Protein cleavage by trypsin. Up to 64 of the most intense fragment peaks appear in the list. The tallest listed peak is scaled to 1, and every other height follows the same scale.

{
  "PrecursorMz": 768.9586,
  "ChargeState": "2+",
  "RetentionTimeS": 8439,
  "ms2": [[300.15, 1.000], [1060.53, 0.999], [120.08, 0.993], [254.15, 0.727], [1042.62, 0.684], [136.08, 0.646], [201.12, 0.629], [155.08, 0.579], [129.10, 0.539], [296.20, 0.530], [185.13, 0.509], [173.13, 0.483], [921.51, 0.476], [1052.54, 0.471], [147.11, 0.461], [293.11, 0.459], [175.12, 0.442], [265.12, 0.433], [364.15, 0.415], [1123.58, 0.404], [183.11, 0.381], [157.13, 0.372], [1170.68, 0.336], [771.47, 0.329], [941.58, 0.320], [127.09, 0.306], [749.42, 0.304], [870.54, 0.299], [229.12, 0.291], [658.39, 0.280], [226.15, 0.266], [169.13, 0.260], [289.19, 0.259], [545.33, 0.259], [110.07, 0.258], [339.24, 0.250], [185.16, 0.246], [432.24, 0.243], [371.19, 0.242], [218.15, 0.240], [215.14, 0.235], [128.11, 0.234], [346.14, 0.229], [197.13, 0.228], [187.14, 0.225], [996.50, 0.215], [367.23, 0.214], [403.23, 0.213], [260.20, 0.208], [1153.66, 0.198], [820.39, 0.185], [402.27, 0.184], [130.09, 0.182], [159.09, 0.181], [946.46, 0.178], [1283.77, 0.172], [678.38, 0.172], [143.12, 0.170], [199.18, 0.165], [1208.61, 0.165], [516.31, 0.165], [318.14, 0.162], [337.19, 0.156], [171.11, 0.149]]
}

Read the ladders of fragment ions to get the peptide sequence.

Neutral precursor mass: 1535.903 Da, from m/z 768.9586 at charge 2+.

Take water plus a proton (19.018) as the start and read the y series from the C-terminus:
y1 147.11: +128.09 = K
y2 218.15: +71.04 = A
y4 403.23: +185.08 = tentatively A + N, or G + Q, order unknown
y5 516.31: +113.08 = L/I
y7 658.39: +142.08 = a gap consistent with A + A
y8 771.47: +113.08 = L/I
y9 870.54: +99.07 = V
y10 941.58: +71.04 = A
y11 1042.62: +101.04 = T
y12 1170.68: +128.06 = Q
y13 1283.77: +113.09 = L/I
From the final y ion to the full peptide (MH+): 253.14 = tentatively P + R, order unknown

b series, reading in from the N-terminus, initial value a proton (1.007):
b2 155.08: +154.07 = tentatively G + P, order unknown
b3 254.15: +99.07 = V
b4 367.23: +113.08 = L/I

Sequence with mass gaps: [154.07]VLQTAVL[142.08]L[185.08]AK. I and L are not distinguished.

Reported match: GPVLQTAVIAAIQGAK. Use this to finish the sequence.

The gap of 154.07 is GP, calculated 154.074.
The gap of 142.08 is AA, calculated 142.074.
The gap of 185.08 is QG, calculated 185.080.
The peptide's calculated mass is 1535.904 Da.

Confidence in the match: near certain
Ion assignments:
a2 127.09
y1-H2O 129.10
y1-NH3 130.09
y1 147.11
b2 155.08
y2-NH3 201.12
y2 218.15
a3 226.15
b3 254.15
a4 339.24
b4 367.23
y4 403.23
y5 516.31
y7 658.39
b8-NH3 749.42
y8 771.47
y9 870.54
y10 941.58
y11 1042.62
y12-NH3 1153.66
y12 1170.68
y13 1283.77
Looks chimeric with: VTLVDGGFHAVDSSAVAFEIAAK, 3+, precursor 768.73. Ions: y3 289.19, y4 402.27, y6 678.38, y12 1208.61